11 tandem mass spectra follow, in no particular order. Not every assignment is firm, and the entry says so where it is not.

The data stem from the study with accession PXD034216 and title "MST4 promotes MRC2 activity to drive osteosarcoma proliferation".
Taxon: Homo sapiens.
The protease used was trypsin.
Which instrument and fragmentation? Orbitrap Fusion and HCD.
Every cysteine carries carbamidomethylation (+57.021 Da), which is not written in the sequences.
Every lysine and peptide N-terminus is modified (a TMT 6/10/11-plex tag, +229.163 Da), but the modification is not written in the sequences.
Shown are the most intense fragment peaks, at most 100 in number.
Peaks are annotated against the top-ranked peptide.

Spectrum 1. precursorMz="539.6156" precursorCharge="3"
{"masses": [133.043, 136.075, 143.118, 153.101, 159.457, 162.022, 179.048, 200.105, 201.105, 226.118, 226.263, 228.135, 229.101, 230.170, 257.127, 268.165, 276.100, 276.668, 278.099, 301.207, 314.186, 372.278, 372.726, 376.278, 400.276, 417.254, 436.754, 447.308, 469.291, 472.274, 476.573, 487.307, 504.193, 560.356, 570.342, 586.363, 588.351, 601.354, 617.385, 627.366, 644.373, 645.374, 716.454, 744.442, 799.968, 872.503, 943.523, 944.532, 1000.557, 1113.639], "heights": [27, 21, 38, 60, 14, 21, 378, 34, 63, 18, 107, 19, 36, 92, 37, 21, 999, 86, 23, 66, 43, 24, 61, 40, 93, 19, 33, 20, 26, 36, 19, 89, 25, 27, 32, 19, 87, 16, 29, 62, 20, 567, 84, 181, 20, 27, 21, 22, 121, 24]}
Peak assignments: y2 = 276.100, b5 = 645.374, y1 = 179.048, b6 = 744.442, b9 = 1000.557, b2 = 400.276, cleaved tag = 230.170, b3 = 487.307, b4 = 588.351, b1 = 301.207, internal PM-CO = 201.105, b5-H2O = 627.366, internal PM = 229.101, b4-H2O = 570.342, b7 = 872.503, a4 = 560.356, imm. C(cam) = 133.043, b3-H2O = 469.291, y4 = 504.193, b10 = 1113.639, a2 = 372.278, internal GIP = 268.165, internal VQ = 228.135
Top hit: AVSTGVQAGIPMPC
ID confidence: very strong
Other possibilities: -
Mods: only the fixed ones
Formula: C66[13C]4H118N17[15N]O21S2
Precursor neutral mass: 1615.825 Da
Stretches of unproven order: A8-G9, P11-M12

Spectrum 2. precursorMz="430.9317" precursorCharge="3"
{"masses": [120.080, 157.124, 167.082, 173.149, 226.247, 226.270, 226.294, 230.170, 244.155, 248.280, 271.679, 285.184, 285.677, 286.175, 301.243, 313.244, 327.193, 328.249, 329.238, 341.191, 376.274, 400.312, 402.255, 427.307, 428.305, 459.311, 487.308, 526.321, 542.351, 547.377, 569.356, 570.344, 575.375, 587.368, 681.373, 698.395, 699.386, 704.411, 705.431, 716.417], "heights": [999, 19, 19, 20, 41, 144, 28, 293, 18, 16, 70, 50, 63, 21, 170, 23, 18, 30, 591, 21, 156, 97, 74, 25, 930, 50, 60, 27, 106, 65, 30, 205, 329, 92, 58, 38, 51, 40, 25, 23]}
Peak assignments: imm. F = 120.080, b2 = 428.305, b1 = 329.238, b3 = 575.375, cleaved tag = 230.170, y3-NH3 = 570.344, a1 = 301.243, y1 = 376.274, a2 = 400.312, y3 = 587.368, a3 = 547.377, y3-NH3(2+) = 285.677, y4-NH3 = 699.386, y2 = 459.311, y3-H2O(2+) = 285.184, b4 = 704.411, y4-H2O = 698.395, y3-H2O = 569.356, y4 = 716.417
Top hit: VVFEQT(-18.01)K
ID confidence: strong
Other possibilities: -
Mods: dehydration on T6
Formula: C55[13C]8H101N11[15N]2O15
Precursor neutral mass: 1289.773 Da
Stretches of unproven order: none

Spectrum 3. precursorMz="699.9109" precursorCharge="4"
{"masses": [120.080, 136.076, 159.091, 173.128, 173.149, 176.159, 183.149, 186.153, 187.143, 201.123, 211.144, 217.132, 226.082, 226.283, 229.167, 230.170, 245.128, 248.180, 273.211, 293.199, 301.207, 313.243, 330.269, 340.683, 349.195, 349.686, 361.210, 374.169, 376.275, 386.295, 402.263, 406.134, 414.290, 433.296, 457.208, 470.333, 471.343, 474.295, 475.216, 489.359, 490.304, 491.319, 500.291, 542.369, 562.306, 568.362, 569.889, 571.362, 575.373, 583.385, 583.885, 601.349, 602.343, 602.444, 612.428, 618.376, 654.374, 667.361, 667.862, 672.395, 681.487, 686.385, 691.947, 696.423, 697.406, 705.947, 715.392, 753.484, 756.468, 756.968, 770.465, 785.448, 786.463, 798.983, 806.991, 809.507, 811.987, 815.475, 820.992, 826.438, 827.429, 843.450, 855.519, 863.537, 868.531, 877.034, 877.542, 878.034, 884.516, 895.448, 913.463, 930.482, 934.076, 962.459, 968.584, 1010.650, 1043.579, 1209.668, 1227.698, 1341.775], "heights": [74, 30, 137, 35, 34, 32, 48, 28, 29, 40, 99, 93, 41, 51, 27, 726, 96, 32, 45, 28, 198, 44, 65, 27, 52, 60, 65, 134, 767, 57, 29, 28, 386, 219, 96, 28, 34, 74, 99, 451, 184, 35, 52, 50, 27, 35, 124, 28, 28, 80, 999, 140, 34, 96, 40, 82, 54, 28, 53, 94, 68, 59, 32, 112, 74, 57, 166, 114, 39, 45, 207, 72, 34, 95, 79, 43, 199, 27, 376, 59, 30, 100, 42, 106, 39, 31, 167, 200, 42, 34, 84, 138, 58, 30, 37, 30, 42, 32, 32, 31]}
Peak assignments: b7(2+) = 583.885, y1 = 376.275, cleaved tag = 230.170, b2 = 414.290, b11(2+) = 820.992, y2 = 433.296, b10(2+) = 770.465, b11-H2O(2+) = 811.987, b1 = 301.207, y5 = 715.392, y4-NH3 = 601.349, y7 = 930.482, internal PFE = 374.169, internal PGQLK = 753.484, b5 = 696.423, y6 = 843.450, internal LP = 211.144, internal PFET = 475.216, internal PF = 245.128, internal PF-CO = 217.132, y7-NH3 = 913.463, y4 = 618.376, imm. F = 120.080, y5-NH3(2+) = 349.686, b13(2+) = 934.076, a2 = 386.295, b9(2+) = 705.947, internal LP-CO = 183.149, a1 = 273.211, b6 = 809.507, internal QN(-17.03) = 226.082, internal LS = 201.123, b12-H2O(2+) = 868.531, b14-H2O(2+) = 968.584, b4 = 568.362, internal LS-CO = 173.128, b7-NH3(2+) = 575.373
Top hit: ALPGQLKPFETLLSQN(-17.03)QGGK
ID confidence: moderate
Other possibilities: ALPGQLKPFETLLSQ(-17.03)NQGGK - very weak
Same sequence; the site is what is uncertain.
Precursor neutral mass: 2795.614 Da

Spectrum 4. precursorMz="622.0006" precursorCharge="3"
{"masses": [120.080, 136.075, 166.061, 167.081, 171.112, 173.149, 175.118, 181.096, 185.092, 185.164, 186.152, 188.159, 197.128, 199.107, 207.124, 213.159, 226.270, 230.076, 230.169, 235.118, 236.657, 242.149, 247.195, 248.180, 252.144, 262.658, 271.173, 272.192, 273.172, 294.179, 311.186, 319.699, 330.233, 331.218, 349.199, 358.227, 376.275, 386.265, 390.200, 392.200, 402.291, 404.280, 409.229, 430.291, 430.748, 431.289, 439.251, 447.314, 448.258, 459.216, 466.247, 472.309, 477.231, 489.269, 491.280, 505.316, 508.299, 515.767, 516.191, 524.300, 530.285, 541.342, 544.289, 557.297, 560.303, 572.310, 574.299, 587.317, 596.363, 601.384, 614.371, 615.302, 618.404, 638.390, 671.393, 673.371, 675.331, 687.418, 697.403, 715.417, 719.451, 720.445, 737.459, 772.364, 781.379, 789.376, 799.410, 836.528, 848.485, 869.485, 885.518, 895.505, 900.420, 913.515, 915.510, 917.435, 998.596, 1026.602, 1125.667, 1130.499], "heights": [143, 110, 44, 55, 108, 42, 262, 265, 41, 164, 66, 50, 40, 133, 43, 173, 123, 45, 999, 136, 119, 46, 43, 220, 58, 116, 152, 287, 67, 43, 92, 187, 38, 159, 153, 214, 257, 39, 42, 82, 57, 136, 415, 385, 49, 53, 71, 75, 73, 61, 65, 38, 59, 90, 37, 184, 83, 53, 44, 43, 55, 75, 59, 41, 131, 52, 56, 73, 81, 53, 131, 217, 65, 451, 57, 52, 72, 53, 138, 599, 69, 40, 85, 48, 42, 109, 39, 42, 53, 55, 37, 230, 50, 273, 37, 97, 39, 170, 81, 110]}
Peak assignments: cleaved tag = 230.169, y1 = 376.275, y2 = 505.316, b3 = 560.303, b5 = 789.376, b6 = 917.435, b2 = 489.269, b4 = 675.331, y4 = 719.451, y3 = 618.404, y5 = 848.485, y3-NH3 = 601.384, b6-NH3 = 900.420, b1 = 390.200
Top hit: CVAN(+0.98)NQVETLEK
ID confidence: strong
Other possibilities: -
Mods: deamidation on N4
Formula: C73[13C]8H136N18[15N]2O27S
Precursor neutral mass: 1862.980 Da
Stretches of unproven order: none

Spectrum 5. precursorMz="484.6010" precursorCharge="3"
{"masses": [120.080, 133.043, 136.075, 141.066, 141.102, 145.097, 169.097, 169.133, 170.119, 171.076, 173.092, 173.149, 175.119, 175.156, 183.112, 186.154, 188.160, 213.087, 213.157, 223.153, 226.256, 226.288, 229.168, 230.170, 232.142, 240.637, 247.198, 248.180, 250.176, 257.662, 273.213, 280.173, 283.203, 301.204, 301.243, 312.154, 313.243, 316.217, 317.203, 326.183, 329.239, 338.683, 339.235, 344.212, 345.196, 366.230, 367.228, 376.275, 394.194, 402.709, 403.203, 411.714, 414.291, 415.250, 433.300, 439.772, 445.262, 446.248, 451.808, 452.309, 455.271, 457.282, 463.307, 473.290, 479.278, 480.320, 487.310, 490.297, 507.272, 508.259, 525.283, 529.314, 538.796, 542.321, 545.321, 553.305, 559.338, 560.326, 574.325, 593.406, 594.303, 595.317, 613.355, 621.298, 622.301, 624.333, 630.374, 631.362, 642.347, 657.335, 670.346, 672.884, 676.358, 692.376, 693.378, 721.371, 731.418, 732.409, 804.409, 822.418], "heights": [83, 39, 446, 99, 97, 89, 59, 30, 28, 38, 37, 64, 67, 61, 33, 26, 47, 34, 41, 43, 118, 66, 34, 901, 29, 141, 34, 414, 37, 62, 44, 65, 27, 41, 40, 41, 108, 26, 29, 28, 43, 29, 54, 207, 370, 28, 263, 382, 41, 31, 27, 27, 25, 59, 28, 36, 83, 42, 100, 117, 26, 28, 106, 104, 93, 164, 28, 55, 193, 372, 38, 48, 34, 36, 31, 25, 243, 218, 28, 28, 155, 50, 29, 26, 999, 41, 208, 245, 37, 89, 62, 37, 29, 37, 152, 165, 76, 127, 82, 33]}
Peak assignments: b3 = 622.301, cleaved tag = 230.170, imm. Y = 136.075, y1 = 376.275, b2 = 508.259, b1 = 345.196, y3 = 559.338, y4 = 630.374, b4 = 721.371, a3 = 594.303, a4 = 693.378, b5-H2O = 804.409, y5 = 731.418, y3(2+) = 280.173, y2(2+) = 223.153, b5 = 822.418, y4-NH3 = 613.355, a1 = 317.203
Top hit: DYNVTANS(-18.01)K
ID confidence: moderate
Other possibilities: -
Precursor neutral mass: 1450.781 Da

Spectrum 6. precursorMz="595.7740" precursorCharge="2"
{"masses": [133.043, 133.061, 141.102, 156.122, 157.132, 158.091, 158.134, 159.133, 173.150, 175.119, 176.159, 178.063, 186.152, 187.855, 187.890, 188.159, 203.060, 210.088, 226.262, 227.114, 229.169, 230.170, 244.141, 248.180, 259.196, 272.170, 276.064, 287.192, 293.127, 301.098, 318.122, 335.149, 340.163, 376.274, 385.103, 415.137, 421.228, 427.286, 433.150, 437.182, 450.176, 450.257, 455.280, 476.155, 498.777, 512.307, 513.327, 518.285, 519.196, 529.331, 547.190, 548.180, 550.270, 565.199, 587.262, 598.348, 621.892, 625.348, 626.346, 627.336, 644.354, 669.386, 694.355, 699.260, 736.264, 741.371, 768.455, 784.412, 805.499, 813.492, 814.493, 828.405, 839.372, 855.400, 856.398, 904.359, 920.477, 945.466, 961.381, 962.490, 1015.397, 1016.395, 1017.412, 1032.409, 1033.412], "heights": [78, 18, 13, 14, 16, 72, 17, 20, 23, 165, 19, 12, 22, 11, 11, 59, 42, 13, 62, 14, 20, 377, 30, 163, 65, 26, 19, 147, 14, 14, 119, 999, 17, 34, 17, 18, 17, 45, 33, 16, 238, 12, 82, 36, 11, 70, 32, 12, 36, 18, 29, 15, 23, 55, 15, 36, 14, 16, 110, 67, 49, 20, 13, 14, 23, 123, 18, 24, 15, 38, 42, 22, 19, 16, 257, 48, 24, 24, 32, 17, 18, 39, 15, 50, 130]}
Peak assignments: y2 = 335.149, cleaved tag = 230.170, b7 = 856.398, y3 = 450.176, y1 = 175.119, b1 = 287.192, b6 = 741.371, y2-NH3 = 318.122, b5 = 626.346, b3 = 455.280, imm. C(cam) = 133.043, y1-NH3 = 158.091, b4 = 512.307, a1 = 259.196, y4 = 565.199, y8 = 904.359, a3 = 427.286, a5 = 598.348, y3-NH3 = 433.150, y4-H2O = 547.190, y6 = 736.264, a7 = 828.405, internal DC = 276.064, b7-NH3 = 839.372, internal PAGN = 340.163, y4-NH3 = 548.180, p-NH3(2+) = 587.262
Top hit: GPAGNN(+0.98)DCR
ID confidence: very strong
Other possibilities: -
Mods: deamidation on N6
Formula: C43[13C]4H76N15[15N]O18S
Precursor neutral mass: 1189.533 Da
Stretches of unproven order: P2-A3

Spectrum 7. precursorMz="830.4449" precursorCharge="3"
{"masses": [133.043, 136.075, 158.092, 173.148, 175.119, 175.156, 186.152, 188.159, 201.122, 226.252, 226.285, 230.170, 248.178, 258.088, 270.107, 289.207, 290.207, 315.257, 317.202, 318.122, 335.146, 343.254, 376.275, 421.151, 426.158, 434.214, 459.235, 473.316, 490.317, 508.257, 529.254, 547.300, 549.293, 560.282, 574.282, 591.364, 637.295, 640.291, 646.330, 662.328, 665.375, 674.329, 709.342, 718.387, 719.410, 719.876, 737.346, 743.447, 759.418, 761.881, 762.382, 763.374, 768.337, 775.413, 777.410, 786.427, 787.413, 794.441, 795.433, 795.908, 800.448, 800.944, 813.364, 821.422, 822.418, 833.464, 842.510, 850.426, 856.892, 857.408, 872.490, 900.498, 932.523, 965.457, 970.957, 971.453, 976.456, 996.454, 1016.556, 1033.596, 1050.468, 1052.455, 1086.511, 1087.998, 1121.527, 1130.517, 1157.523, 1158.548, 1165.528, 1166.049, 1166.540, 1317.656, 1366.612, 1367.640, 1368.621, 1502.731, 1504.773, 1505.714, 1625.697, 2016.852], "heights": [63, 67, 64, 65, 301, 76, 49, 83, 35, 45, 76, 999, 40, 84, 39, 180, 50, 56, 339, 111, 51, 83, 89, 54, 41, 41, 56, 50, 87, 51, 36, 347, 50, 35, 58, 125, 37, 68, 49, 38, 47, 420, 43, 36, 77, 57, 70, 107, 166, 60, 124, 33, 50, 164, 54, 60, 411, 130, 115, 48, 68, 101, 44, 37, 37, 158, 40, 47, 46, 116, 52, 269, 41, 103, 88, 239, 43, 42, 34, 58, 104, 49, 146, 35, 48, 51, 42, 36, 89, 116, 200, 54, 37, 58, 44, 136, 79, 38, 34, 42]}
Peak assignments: cleaved tag = 230.170, b4 = 674.329, b5 = 787.413, b6 = 900.498, a5 = 759.418, y5 = 833.464, y3 = 591.364, y1 = 376.275, y2 = 490.317, b2 = 459.235, a4 = 646.330, y6 = 932.523, internal PN(+0.98)G = 270.107, b3 = 560.282, y7-NH3 = 1016.556
Top hit: NDTNLIPN(+0.98)GSSITVNQTNK
ID confidence: strong
Other possibilities: -
Mods: deamidation on N8
Formula: C99[13C]8H179N27[15N]2O38
Precursor neutral mass: 2488.313 Da
Stretches of unproven order: N1-D2, P7-T13, N15-Q16

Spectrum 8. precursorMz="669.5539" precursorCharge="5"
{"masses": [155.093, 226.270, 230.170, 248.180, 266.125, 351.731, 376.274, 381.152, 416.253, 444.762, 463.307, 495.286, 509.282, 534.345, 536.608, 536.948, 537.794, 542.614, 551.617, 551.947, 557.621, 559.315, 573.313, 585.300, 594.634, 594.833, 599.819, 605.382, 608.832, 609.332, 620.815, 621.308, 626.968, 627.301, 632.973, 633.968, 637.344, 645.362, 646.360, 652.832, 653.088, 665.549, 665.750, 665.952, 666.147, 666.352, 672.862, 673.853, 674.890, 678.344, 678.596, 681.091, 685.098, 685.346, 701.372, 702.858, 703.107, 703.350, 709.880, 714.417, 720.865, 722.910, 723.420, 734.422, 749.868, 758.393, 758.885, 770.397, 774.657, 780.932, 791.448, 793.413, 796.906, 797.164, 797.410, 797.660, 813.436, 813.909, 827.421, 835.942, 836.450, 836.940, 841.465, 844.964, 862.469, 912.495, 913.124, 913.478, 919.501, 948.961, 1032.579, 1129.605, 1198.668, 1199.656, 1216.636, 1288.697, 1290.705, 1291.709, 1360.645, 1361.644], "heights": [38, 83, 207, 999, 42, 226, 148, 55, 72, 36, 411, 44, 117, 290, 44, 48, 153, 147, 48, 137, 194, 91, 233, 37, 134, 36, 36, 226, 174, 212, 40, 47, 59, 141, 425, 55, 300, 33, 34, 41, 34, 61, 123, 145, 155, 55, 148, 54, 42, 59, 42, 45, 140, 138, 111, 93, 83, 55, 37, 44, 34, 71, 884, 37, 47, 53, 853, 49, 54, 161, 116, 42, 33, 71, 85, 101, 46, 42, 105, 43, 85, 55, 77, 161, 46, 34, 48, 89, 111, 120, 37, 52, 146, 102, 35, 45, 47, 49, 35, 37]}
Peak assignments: b12(2+) = 758.885, y2 = 463.307, b9(2+) = 637.344, y3 = 534.345, b7(2+) = 573.313, b2(2+) = 351.731, y4 = 605.382, b8(2+) iso1 = 609.332, cleaved tag = 230.170, b8(2+) = 608.832, p-NH3(5+) iso2 = 666.147, b6(2+) = 537.794, b10(2+) = 672.862, y1 = 376.274, p-NH3(5+) iso1 = 665.952, b13(3+) = 551.947, p-NH3(5+) = 665.750, b5(2+) = 509.282, y6 = 791.448, b11(2+) = 701.372, y8 = 919.501, b13(2+) = 827.421, y11-NH3 = 1199.656, b3(2+) = 416.253, p-H2O(5+) = 665.549, y12(2+) = 666.352, internal AGDH = 381.152, b22(3+) = 913.124, y5 = 734.422, y9 = 1032.579, b4(2+) = 444.762, b8-H2O(2+) = 599.819
Top hit: KDEGEGAAGAGDHKDPSLGAGEAASK with an M+2 precursor
ID confidence: strong
Other possibilities: -
Mods: only the fixed ones
Formula: C130[13C]16H237N35[15N]4O49
Precursor neutral mass: 3342.733 Da (M+2 peak)
Stretches of unproven order: K1-D2, D15-S17, G19-A20

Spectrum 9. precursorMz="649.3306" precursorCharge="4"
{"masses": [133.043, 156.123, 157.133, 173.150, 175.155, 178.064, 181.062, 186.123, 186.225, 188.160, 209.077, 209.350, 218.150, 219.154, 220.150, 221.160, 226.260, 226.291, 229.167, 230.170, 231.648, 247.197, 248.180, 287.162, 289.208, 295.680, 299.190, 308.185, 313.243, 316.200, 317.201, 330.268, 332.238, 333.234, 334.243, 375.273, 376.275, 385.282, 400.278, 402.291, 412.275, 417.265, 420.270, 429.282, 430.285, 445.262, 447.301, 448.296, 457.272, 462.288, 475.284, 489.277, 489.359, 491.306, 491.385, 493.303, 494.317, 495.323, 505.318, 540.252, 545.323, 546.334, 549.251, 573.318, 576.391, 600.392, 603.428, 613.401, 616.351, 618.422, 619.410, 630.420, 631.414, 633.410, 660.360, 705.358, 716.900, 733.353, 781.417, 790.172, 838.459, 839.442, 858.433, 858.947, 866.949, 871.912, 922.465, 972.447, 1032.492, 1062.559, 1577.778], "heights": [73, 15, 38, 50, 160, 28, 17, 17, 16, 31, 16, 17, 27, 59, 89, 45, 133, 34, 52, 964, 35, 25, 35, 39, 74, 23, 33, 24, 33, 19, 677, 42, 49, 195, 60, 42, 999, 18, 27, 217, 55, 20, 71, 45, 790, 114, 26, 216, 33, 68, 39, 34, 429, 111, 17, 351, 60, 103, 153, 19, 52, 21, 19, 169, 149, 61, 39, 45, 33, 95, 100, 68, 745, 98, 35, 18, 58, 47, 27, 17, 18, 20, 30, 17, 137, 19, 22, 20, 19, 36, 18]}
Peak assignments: y1 = 376.275, cleaved tag = 230.170, b1 = 317.201, b3 = 573.318, y2 = 505.318, y14(2+) = 866.949, b2 = 445.262, a1 = 289.208, imm. C(cam) = 133.043, y11(2+) = 716.900, a3 = 545.323, b4 = 733.353, y8 = 1062.559, y10(2+) = 660.360, y3-NH3 = 616.351, b13(2+) = 858.433, y12(2+) = 781.417, y3-H2O(2+) = 308.185, y15-NH3(2+) = 922.465, b16-NH3(2+) = 972.447, a2 = 417.265, a4 = 705.358
Top hit: SQQCQGNELTRPSASSQEK with an M+1 precursor
ID confidence: very strong
Other possibilities: -
Mods: only the fixed ones
Formula: C99[13C]8H179N31[15N]2O39S
Precursor neutral mass: 2593.293 Da (M+1 peak)
Stretches of unproven order: G6-N7, T10-R11, P12-S13, A14-Q17

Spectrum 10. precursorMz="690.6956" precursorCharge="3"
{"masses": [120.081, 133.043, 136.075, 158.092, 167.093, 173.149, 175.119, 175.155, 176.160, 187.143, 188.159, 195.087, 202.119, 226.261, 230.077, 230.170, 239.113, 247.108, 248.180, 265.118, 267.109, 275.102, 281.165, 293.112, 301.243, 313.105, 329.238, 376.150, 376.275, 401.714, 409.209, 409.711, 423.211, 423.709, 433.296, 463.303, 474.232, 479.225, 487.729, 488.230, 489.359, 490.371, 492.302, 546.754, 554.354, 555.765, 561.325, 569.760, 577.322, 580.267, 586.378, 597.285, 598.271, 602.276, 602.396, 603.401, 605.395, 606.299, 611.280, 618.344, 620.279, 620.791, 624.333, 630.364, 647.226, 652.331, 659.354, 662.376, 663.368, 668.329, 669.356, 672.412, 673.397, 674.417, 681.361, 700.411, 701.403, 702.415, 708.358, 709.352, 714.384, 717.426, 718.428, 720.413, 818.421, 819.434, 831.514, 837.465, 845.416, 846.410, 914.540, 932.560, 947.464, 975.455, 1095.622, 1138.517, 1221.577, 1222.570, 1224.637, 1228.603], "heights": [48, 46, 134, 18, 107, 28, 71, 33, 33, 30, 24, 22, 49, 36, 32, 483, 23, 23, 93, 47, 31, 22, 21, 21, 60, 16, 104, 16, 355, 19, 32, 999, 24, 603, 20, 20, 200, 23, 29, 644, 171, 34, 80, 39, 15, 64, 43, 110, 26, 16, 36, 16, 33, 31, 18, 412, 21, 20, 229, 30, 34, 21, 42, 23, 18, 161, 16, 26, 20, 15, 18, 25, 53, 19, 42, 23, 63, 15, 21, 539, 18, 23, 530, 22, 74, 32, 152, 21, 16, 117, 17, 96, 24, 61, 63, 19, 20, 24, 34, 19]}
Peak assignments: b6(2+) = 488.230, b5(2+) = 423.709, b4 = 709.352, y4 = 718.428, cleaved tag = 230.170, y3 = 603.401, y1 = 376.275, b8-H2O(2+) = 611.280, y2 = 489.359, b3 = 652.331, y5 = 831.514, imm. Y = 136.075, b5 = 846.410, b7(2+) = 569.760, internal GH-CO = 167.093, b1 = 329.238, y6 = 932.560, b2 = 492.302, a5 = 818.421, y4-NH3 = 701.403, y7 = 1095.622, b6 = 975.455, a1 = 301.243, internal YT = 265.118, imm. C(cam) = 133.043, a3 = 624.333, y9(2+) = 681.361, y3-NH3 = 586.378, b8(2+) = 620.279, internal N(+0.98)N = 230.077, internal HE = 267.109, a6 = 947.464, internal HE-CO = 239.113, b6-H2O(2+) = 479.225, internal YT-H2O = 247.108, internal GH = 195.087, internal EY-H2O = 275.102, internal EY = 293.112, b7 = 1138.517, y6-H2O = 914.540
Top hit: VYCGHEYTIN(+0.98)NLK
ID confidence: very strong
Other possibilities: -
Mods: deamidation on N10
Formula: C87[13C]8H146N20[15N]2O27S
Precursor neutral mass: 2069.065 Da
Stretches of unproven order: none

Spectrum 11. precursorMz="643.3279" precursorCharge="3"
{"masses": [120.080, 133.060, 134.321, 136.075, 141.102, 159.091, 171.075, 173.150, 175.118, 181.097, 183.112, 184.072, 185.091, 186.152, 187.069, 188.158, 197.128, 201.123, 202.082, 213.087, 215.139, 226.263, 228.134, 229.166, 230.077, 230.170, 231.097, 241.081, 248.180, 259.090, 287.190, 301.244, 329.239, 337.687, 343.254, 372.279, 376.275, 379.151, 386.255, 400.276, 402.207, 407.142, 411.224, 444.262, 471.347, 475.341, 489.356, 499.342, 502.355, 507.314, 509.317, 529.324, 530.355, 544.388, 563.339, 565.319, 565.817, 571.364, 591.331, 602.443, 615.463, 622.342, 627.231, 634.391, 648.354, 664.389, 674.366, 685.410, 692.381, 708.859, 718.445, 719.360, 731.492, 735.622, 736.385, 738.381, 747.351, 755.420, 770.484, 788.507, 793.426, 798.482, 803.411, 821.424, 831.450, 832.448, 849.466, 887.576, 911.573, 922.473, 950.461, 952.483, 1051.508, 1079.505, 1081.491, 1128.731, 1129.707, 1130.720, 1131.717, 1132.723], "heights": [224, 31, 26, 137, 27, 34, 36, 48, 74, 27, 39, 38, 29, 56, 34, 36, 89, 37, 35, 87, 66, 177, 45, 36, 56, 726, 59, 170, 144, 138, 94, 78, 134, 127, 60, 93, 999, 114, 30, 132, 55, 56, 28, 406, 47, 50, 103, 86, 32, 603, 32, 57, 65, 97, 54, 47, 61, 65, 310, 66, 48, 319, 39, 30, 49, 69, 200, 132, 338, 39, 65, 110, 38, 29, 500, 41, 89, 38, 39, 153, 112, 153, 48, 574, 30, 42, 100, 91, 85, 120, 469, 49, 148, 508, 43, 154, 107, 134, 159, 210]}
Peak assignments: y1 = 376.275, cleaved tag = 230.170, y2 = 507.314, b5 = 821.424, b7 = 1079.505, y4 = 736.385, b6 = 950.461, b2 = 444.262, b4 = 692.381, y3 = 622.342, b3 = 591.331, imm. F = 120.080, b4-H2O = 674.366, internal EE-H2O = 241.081, a7 = 1051.508, internal EE = 259.090, b1 = 329.239, a6 = 922.473, a5 = 793.426, y4-NH3 = 719.360, y5 = 849.466, internal TE-H2O = 213.087, a1 = 301.244, a4 = 664.389, internal TE = 231.097, internal NN(+0.98) = 230.077, a3 = 563.339, b5-H2O = 803.411, internal IN = 228.134, y5-NH3 = 832.448, internal NN(+0.98)-CO = 202.082
Top hit: VDFTEEEINN(+0.98)MK
ID confidence: very strong
Other possibilities: -
Mods: deamidation on N10
Formula: C78[13C]8H136N16[15N]2O29S
Precursor neutral mass: 1926.962 Da
Stretches of unproven order: none